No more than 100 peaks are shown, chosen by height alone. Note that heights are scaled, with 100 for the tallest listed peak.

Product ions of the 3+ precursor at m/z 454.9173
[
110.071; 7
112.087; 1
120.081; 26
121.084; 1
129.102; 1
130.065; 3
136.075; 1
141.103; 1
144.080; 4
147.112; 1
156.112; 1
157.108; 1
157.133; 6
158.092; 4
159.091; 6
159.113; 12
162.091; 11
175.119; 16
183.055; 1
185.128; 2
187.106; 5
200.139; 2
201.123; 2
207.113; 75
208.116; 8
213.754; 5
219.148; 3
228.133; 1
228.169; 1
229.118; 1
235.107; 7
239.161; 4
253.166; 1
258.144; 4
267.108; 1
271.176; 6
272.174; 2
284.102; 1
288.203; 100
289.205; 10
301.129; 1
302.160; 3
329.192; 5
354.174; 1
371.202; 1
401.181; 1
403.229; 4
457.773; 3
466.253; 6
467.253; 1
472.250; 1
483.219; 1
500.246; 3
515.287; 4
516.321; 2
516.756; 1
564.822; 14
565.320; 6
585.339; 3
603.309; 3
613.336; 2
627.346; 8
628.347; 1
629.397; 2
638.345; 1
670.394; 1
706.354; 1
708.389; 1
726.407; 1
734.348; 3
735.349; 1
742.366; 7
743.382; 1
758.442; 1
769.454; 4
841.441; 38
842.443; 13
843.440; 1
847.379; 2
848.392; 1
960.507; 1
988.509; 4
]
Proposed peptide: SFVDREIIDIR
Estimated confidence: 0.99
Elemental formula: C60H99N17O19
Calculated monoisotopic mass: 1361.7303 Da
Matched intensity: 60%
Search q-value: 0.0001
Residues the ladder does not order: S1-F2
Peak labels: 112.087 imm(R-NH3), 120.081 imm(F), 121.084 imm(F)+i, 157.108 y1-H2O, 158.092 y1-NH3, 175.119 y1, 201.123 ID-CO internal, 207.113 a2, 208.116 a2+i, 229.118 ID internal, 235.107 b2, 271.176 y2-NH3, 288.203 y2, 289.205 y2+i, 371.202 VDR internal, 403.229 y3, 457.773 y7^2, 472.250 b8-NH3^2, 500.246 VDRE internal, 515.287 y8^2, 564.822 y9^2, 565.320 y9^2+i, 629.397 y5, 706.354 a6, 734.348 b6, 735.349 b6+i, 758.442 y6, 960.507 b8

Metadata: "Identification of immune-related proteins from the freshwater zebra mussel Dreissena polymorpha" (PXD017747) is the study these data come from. The origin of the sample is Dreissena polymorpha. The peptides come from proteins digested with trypsin. Recorded on Q Exactive HF.